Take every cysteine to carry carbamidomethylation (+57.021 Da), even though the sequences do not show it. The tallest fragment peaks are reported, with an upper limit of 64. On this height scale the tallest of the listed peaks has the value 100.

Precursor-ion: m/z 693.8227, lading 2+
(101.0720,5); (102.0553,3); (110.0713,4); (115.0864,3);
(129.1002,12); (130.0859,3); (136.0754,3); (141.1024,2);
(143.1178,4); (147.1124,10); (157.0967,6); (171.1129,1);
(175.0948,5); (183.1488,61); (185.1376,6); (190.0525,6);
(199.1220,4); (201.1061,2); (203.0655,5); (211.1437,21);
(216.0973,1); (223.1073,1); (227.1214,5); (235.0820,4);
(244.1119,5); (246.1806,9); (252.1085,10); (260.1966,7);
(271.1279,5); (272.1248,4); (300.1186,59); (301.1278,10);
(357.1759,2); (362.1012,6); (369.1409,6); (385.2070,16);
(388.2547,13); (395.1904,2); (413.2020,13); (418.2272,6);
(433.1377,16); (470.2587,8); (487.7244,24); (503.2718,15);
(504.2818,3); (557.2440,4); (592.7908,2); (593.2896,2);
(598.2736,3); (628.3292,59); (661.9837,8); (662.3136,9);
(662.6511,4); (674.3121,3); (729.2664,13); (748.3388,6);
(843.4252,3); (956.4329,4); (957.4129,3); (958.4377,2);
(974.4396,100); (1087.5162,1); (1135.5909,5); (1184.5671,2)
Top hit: SDPIPETNDGDVK
Confidence: 50%
Competing matches: SDPLPETNDGDVK, 50%
The sequence fits with Ile and with Leu.
Neutral mass: 1385.631 Da
Fragment ions, taking the likeliest candidate: [(147.1124, "y1"), (246.1806, "y2"), (418.2272, "y4"), (748.3388, "y7"), (974.4396, "y9"), (487.7244, "y9^2"), (1087.5162, "y10"), (1184.5671, "y11"), (592.7908, "y11^2"), (203.0655, "b2"), (300.1186, "b3"), (413.2020, "b4"), (129.1002, "y1-H2O"), (130.0859, "y1-NH3"), (956.4329, "y9-H2O"), (957.4129, "y9-NH3"), (395.1904, "b4-H2O"), (272.1248, "a3"), (385.2070, "a4"), (102.0553, "E immonium"), (593.2896, "y11^2 M+1")]

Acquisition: Organism of origin: Musa AAB Group. Sample details: material: fruit pulp; extract: phenol extraction, ammonium acetate precipitation, tryptic digest. Protein digestion was performed with trypsin. Measurements were performed with Q Exactive as the instrument.